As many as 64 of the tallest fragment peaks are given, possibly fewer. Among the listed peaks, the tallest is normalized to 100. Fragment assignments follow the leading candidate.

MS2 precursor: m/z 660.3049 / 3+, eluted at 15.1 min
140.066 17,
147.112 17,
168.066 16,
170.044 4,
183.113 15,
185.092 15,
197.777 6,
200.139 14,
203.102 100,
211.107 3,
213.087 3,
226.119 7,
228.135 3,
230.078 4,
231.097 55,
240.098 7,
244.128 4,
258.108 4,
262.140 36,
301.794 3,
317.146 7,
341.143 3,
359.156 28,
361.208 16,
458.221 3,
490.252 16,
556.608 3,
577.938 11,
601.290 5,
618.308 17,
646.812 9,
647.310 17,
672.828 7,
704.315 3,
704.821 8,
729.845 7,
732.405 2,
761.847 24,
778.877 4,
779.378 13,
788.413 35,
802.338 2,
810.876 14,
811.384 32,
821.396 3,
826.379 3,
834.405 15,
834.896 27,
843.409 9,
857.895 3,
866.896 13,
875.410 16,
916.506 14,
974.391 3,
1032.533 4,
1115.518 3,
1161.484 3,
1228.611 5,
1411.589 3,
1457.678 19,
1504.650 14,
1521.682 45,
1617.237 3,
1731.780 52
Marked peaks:
* 147.11 = y1+ +K
* 262.14 = y2+ +D
* 361.21 = y3+ +V
* 490.25 = y4+ +E
* 618.31 = y5+ +Q
* 788.41 = y7+ +GI
* 916.51 = y8+ +K
* 646.81 = y11++ +NM(ox)D
* 704.32 = y12++ +D
* 1521.68 = y13+ +N
* 810.88 = y14++ +V
* 231.10 = b2+ +TE
* 359.16 = b3+ +Q
* 458.22 = b4+ +V
* 244.13 = y2-H2O+
* 1228.61 = y11-CH4SO+
* 1457.68 = y13-CH4SO+
* 1504.65 = y13-NH3+
* 778.88 = y14-CH4SO++
* 1731.78 = y15-NH3+
* 213.09 = b2-H2O+
* 341.14 = b3-H2O+
* 203.10 = a2+
* 200.14 = internal QV-CO
* 228.14 = internal QV
* 230.08 = internal ND
* 240.10 = internal EQ-H2O
* 258.11 = internal EQ
Match: TEQVNDNM(ox)DKGIQEVDK (confidence 99%)
Formula: C79H131N23O34S
Monoisotopic mass: 1977.8949 Da
Precursor mass error: -1.0 ppm
Cleavages seen: 12 of 16
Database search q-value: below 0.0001
Precursor neutral mass: 1977.893 Da
Order not shown by the fragments: T1-E2, N7-D9, G11-I12

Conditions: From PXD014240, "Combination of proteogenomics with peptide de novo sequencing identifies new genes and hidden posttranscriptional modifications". The biological material was derived from Sordaria macrospora. Proteolysis: trypsin.